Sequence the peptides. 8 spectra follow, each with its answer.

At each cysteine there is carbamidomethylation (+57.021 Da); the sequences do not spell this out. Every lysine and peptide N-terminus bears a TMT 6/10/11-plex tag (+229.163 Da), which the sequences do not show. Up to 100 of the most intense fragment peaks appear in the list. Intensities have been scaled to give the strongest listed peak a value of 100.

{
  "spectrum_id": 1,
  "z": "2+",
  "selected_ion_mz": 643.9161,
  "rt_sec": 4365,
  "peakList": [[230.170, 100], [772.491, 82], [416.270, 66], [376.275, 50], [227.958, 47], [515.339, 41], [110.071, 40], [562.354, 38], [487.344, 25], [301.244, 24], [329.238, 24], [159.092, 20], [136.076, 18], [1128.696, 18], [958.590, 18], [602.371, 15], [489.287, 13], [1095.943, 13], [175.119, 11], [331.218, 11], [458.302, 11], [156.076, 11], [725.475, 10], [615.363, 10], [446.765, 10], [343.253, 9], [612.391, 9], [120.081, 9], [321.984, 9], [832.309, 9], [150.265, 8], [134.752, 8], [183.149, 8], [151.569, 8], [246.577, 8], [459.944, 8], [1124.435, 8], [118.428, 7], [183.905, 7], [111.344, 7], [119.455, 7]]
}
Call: VSVPIWK
Confidence in the match: 0.99
Measured neutral mass: 1285.818 Da
Peak labels:
  159.092 imm. W
  230.170 intact tag
  301.244 a1
  329.238 b1
  376.275 y1
  416.270 b2
  487.344 a3
  515.339 b3
  562.354 y2
  612.391 b4
  725.475 b5
  772.491 y4
  958.590 y6

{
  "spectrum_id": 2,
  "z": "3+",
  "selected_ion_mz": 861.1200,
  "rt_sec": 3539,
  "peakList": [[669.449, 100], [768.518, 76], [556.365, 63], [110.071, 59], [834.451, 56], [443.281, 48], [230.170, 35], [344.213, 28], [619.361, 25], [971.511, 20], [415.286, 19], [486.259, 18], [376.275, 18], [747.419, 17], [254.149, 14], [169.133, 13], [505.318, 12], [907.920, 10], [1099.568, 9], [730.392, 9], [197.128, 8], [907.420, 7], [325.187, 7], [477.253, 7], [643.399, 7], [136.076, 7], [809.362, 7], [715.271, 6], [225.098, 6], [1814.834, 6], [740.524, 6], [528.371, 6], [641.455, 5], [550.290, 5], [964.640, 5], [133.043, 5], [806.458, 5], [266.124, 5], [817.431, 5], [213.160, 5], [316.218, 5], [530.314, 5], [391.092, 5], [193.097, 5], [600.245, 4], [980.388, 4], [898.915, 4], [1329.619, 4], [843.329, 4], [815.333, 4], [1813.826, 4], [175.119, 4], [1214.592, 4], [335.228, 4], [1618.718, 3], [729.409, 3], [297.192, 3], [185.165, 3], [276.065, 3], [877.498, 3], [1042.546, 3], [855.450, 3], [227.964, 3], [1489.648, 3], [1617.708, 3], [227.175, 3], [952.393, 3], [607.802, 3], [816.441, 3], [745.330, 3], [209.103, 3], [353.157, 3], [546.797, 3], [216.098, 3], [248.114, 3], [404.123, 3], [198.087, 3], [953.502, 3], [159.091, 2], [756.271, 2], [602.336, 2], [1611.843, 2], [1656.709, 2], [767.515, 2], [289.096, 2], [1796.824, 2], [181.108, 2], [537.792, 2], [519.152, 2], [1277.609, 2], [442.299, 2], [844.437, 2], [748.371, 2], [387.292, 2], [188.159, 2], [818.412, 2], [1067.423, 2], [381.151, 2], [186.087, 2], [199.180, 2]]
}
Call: NVILVPVGACDDGAHSQNEK
Confidence in the match: 0.99
Measured neutral mass: 2580.338 Da
Peak labels:
  110.071 imm. H
  133.043 imm. C(cam)
  169.133 internal VP-CO
  181.108 internal AH-CO
  185.165 internal VI-CO
  197.128 internal VP
  198.087 internal SQ-H2O
  199.180 internal IL-CO
  209.103 internal AH
  213.160 internal VI
  216.098 internal SQ
  225.098 internal HS
  227.175 internal IL
  230.170 intact tag
  254.149 internal PVG
  266.124 internal GAH
  276.065 internal CD
  289.096 internal GAC
  316.218 a1
  325.187 internal PVGA
  344.213 b1
  353.157 internal HSQ
  376.275 y1
  381.151 internal DGAH
  391.092 internal CDD
  404.123 internal GACD
  415.286 a2
  443.281 b2
  477.253 y6-H2O++
  486.259 y6++
  505.318 y2
  528.371 a3
  550.290 y8++
  556.365 b3
  600.245 internal PVGACD
  602.336 y3-NH3
  607.802 y9++
  619.361 y3
  641.455 a4
  669.449 b4
  729.409 y4-H2O
  730.392 y4-NH3
  740.524 a5
  745.330 y11++
  747.419 y4
  768.518 b5
  809.362 y13++
  816.441 y5-H2O
  817.431 y5-NH3
  834.451 y5
  855.450 parent-NH3+++
  907.420 y15++
  907.920 y15++ isotope
  953.502 y6-H2O
  964.640 b7
  971.511 y6
  1042.546 y7
  1099.568 y8
  1214.592 y9
  1329.619 y10
  1489.648 y11
  1617.708 y13
  1618.718 y13 isotope
  1813.826 y15
  1814.834 y15 isotope

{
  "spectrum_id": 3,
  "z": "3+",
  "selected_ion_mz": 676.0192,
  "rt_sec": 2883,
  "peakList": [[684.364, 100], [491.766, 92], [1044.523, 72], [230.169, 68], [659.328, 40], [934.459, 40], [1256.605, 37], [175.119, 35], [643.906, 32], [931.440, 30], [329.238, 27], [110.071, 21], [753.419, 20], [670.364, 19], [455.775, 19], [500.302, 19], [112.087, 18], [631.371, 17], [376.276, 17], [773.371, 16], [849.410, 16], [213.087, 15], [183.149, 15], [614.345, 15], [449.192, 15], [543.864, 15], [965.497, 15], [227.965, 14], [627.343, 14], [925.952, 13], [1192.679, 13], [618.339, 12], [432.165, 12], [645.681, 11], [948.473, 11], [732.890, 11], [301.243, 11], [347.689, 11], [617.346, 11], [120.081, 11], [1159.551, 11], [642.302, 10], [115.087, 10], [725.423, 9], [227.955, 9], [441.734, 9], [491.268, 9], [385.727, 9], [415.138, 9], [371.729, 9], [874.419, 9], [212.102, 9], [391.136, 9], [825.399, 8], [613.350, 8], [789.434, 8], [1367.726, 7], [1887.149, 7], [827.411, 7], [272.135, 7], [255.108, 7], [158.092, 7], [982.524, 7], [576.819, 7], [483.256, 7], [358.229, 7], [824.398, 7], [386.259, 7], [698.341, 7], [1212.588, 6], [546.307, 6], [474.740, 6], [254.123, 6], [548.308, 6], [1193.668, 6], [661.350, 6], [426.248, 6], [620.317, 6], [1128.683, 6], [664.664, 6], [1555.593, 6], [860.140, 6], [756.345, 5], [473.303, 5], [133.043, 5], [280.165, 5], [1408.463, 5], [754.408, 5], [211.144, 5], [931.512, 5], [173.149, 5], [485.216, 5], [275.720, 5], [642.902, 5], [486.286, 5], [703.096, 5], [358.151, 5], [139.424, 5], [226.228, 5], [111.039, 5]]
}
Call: VGNNRPDLGTNPICNR
Confidence in the match: 0.99
Measured neutral mass: 2025.036 Da
Peak labels:
  112.087 imm. R-NH3
  133.043 imm. C(cam)
  158.092 y1-NH3
  175.119 y1
  183.149 internal PI-CO
  211.144 internal PI
  212.102 internal NP
  213.087 internal PD
  230.169 intact tag
  272.135 y2-NH3
  301.243 a1
  329.238 b1
  385.727 b5++
  386.259 b2
  432.165 y3-NH3
  449.192 y3
  483.256 b7-NH3++
  485.216 internal NPIC
  491.766 b7++
  500.302 b3
  548.308 b8++
  576.819 b9++
  614.345 b4
  618.339 b10-H2O++
  627.343 b10++
  642.302 y5-NH3
  659.328 y5
  684.364 b11++
  698.341 y12-NH3++
  732.890 b12++
  753.419 b5-NH3
  756.345 y6-NH3
  773.371 y6
  789.434 b13++
  849.410 y15++
  874.419 y7
  931.440 y8
  965.497 b7-NH3
  982.524 b7
  1044.523 y9
  1159.551 y10
  1256.605 y11
  1367.726 b11

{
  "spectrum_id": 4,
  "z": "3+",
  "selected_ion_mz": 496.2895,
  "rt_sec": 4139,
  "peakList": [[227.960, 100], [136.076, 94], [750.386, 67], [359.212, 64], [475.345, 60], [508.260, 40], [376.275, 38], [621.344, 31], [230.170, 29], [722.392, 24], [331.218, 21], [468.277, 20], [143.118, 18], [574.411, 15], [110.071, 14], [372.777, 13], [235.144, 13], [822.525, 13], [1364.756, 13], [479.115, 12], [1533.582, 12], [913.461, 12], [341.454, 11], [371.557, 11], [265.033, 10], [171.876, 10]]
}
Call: YDLEYVVK
Confidence in the match: 0.99
Measured neutral mass: 1485.847 Da
Peak labels:
  136.076 imm. Y
  230.170 intact tag
  376.275 y1
  475.345 y2
  508.260 b2
  574.411 y3
  621.344 b3
  722.392 a4
  750.386 b4

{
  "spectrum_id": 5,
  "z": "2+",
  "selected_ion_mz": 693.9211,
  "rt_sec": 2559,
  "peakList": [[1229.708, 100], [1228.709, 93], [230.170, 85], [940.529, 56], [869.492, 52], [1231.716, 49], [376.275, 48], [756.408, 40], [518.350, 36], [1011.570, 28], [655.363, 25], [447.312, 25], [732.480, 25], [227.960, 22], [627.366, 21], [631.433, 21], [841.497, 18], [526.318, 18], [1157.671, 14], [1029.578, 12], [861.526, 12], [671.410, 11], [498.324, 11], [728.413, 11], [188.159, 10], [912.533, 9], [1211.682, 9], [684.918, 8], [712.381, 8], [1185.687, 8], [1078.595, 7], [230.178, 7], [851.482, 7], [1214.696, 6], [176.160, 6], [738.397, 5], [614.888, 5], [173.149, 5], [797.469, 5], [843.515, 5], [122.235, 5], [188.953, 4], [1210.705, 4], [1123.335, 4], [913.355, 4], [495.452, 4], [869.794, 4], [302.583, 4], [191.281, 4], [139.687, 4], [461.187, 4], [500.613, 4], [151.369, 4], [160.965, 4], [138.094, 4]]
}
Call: QPAESIVGK
Confidence in the match: 0.85
Species: Drosophila melanogaster | Measured neutral mass: 1385.828 Da
Peak labels:
  230.170 intact tag
  376.275 y1
  498.324 a3
  526.318 b3
  627.366 a4
  655.363 b4
  684.918 parent-H2O++
  732.480 y5
  843.515 y6-H2O
  861.526 y6
  1011.570 b8

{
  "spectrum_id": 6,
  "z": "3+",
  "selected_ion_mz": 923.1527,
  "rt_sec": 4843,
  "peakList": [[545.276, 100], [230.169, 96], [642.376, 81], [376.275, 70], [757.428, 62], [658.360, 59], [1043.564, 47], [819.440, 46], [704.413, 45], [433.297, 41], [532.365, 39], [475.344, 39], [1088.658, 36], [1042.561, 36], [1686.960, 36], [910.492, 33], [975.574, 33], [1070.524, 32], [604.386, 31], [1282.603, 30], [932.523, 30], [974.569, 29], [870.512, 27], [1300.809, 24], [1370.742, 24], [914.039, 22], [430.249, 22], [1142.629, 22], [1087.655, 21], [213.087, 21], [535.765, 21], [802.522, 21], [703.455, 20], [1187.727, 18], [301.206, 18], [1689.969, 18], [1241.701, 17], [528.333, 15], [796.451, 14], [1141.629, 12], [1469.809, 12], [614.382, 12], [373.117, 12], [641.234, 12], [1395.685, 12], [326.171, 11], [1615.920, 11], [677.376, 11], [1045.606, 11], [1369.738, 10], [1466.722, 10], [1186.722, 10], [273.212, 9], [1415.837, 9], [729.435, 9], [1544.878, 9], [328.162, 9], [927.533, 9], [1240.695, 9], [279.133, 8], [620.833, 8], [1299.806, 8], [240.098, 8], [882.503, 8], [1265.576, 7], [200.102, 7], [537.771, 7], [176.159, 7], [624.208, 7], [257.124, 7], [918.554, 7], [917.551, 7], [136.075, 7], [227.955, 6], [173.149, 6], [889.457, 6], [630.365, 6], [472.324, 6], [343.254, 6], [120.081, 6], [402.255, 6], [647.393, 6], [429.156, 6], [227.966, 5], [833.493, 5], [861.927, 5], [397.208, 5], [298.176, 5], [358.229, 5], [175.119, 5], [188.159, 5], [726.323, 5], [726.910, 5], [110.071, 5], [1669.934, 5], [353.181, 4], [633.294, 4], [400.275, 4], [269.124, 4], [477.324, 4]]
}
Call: LGQNPGNCPDIAQQLIDGDVGK
Confidence in the match: 0.99
Species: Drosophila melanogaster | Measured neutral mass: 2766.436 Da
Peak labels:
  230.169 intact tag
  269.124 internal NPG
  326.171 internal PDI
  328.162 internal AQQ
  343.254 b1
  373.117 internal CPD
  376.275 y1
  397.208 internal PDIA
  400.275 b2
  429.156 internal PGNC
  433.297 y2
  528.333 b3
  532.365 y3
  614.382 a4
  630.365 y4-NH3
  641.234 internal PGNCPD
  642.376 b4
  647.393 y4
  704.413 y5
  796.451 b6
  819.440 y6
  882.503 a7
  910.492 b7
  932.523 y7
  1045.606 y8
  1070.524 b8
  1265.576 b10-NH3
  1282.603 b10
  1395.685 b11
  1466.722 b12

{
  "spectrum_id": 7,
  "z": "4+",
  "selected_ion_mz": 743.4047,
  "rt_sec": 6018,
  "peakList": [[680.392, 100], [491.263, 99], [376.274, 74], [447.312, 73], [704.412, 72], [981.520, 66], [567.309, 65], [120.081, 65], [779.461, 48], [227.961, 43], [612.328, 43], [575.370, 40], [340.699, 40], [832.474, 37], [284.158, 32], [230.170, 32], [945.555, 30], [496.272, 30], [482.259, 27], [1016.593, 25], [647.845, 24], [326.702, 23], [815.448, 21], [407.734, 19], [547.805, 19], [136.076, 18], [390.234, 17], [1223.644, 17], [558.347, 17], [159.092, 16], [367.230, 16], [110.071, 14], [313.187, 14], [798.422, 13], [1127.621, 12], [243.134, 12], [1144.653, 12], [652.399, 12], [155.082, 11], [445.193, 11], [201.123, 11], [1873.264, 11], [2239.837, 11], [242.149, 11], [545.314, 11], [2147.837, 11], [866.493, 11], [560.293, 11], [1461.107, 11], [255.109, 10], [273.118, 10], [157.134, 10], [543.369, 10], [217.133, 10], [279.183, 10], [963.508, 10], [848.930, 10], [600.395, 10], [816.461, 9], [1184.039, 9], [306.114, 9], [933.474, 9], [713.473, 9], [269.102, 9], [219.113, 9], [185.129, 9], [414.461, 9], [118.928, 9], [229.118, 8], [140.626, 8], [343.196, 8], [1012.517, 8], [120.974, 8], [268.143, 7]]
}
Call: HEALVSDLEAFGNTIQALQEQAK
Confidence in the match: 0.99
Species: Drosophila melanogaster | Measured neutral mass: 2969.590 Da
Peak labels:
  110.071 imm. H
  120.081 imm. F
  157.134 internal AL-CO
  185.129 internal AL
  201.123 internal DL-CO
  219.113 internal AF
  229.118 internal DL
  230.170 intact tag
  242.149 internal IQ
  243.134 internal LE
  255.109 internal GNT-H2O
  273.118 internal GNT
  284.158 b3++
  313.187 internal IQA
  340.699 b4++
  343.196 internal TIQ
  367.230 b1
  376.274 y1
  390.234 b5++
  407.734 y5-H2O++
  445.193 internal SDLE
  447.312 y2
  482.259 b7-H2O++
  491.263 b7++
  496.272 b2
  547.805 b8++
  558.347 y3-NH3
  567.309 b3
  575.370 y3
  612.328 b9++
  647.845 b10++
  652.399 a4
  680.392 b4
  704.412 y4
  779.461 b5
  815.448 y5-NH3
  832.474 y5
  848.930 b14-NH3++
  866.493 b6
  945.555 y6
  963.508 b7-H2O
  981.520 b7
  1016.593 y7
  1127.621 y8-NH3
  1144.653 y8
  1223.644 b9

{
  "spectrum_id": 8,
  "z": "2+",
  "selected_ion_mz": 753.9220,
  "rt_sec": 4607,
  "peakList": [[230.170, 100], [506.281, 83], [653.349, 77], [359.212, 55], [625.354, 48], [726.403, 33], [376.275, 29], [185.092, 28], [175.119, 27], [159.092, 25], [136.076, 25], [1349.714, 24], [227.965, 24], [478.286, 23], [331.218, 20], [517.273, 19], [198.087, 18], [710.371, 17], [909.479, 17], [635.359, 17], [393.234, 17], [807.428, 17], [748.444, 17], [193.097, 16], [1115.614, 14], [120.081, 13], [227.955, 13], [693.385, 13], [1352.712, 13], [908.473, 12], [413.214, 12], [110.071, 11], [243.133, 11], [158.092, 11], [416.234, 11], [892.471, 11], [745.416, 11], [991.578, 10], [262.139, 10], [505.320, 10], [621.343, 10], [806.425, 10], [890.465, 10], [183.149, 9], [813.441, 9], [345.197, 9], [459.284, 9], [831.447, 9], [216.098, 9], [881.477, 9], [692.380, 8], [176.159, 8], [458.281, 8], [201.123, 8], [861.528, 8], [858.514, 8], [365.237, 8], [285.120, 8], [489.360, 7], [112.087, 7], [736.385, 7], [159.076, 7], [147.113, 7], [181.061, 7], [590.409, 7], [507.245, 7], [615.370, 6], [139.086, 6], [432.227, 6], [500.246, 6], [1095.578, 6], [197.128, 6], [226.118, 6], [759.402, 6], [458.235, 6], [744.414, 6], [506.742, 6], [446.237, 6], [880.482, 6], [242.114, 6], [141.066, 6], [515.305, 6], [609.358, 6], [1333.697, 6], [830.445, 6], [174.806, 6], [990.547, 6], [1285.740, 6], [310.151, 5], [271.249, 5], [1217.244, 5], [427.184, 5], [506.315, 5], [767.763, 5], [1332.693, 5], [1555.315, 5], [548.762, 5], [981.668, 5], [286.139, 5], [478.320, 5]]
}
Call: YLELLESPTGR
Confidence in the match: 0.90
Species: Drosophila melanogaster | Measured neutral mass: 1505.829 Da
Peak labels:
  112.087 imm. R-NH3
  136.076 imm. Y
  158.092 y1-NH3
  175.119 y1
  230.170 intact tag
  365.237 a1
  393.234 b1
  413.214 y4-NH3
  478.320 a2
  500.246 y5-NH3
  506.315 b2
  517.273 y5
  635.359 b3
  745.416 parent-NH3++
  748.444 b4
  759.402 y7
  861.528 b5

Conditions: Organism: Drosophila melanogaster. Conditions of this sample: material: embryos; time: 18-24 h after egg laying; extract: anti-HA immunoprecipitation; mixed conditions: BRWD3-HA IP and Oregon-R control IP, 3 replicates each. Digest: trypsin. Setup: Orbitrap Fusion, HCD.